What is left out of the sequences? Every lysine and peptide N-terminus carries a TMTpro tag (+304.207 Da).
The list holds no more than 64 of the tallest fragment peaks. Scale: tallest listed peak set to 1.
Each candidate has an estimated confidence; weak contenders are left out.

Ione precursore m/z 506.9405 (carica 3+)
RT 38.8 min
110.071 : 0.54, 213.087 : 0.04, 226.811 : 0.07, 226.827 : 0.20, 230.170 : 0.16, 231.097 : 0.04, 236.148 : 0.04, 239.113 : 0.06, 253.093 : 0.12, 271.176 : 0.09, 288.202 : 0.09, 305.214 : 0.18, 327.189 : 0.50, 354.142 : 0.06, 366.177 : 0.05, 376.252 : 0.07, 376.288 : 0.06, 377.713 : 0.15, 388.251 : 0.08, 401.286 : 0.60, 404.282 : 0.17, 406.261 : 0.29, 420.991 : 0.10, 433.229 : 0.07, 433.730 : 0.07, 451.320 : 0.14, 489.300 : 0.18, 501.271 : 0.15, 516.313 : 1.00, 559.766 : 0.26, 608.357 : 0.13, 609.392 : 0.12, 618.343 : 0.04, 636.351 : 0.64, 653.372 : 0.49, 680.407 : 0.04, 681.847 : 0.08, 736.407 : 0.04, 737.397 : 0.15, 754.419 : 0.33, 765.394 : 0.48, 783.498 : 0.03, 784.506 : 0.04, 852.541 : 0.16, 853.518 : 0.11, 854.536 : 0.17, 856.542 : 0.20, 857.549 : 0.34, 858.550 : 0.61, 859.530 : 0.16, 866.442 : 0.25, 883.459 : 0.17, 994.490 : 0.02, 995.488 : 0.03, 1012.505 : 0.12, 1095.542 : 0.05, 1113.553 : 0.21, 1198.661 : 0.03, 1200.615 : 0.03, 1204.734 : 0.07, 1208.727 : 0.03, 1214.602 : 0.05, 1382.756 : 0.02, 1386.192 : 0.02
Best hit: TTEETHDIIR (99%)
PTMs: only the fixed ones
Elemental formula: C58[13C]7H108N16[15N]2O23
Intensity explained: 68%
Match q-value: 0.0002
Source protein: tRNA uridine 5-carboxymethylaminomethyl modification enzyme MnmG (mnmG, Q6MGL6)
Position in protein: 246-255
Species: Bdellovibrio bacteriovorus
Neutral mass: 1517.800 Da
Order not fixed by the main ion series: I9-R10
Matched peaks: 288.202 y2; 401.286 y3; 516.313 y4; 653.372 y5; 327.189 y5++; 754.419 y6; 377.713 y6++; 883.459 y7; 1012.505 y8; 1113.553 y9; 406.261 b1; 636.351 b3; 765.394 b4; 866.442 b5; 559.766 b7++; 271.176 y2-NH3; 736.407 y6-H2O; 737.397 y6-NH3; 433.229 y7-H2O++; 994.490 y8-H2O; 1095.542 y9-H2O; 489.300 b2-H2O; 618.343 b3-H2O; 608.357 a3; 213.087 internal TE-H2O; 231.097 internal TE; 239.113 internal TH; 253.093 internal HD; 354.142 internal THD; 366.177 internal HDI; 110.071 imm. H; 305.214 intact tag; 433.730 y7-H2O++ iso1; 995.488 y8-H2O iso1

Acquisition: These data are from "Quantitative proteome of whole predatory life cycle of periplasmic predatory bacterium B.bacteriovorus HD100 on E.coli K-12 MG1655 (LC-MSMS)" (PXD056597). Source organism: Bdellovibrio bacteriovorus HD100. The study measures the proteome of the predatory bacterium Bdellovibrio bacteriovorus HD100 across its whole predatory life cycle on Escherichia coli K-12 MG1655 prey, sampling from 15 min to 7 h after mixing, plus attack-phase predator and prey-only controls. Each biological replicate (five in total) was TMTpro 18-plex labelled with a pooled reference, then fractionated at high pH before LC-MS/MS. Sample details: strain: HD100 and K-12 MG1655; material: cell pellet; genotype: wild type; medium: Ca/HEPES buffer. The peptides come from proteins digested with trypsin. Acquired on Orbitrap Fusion Lumos.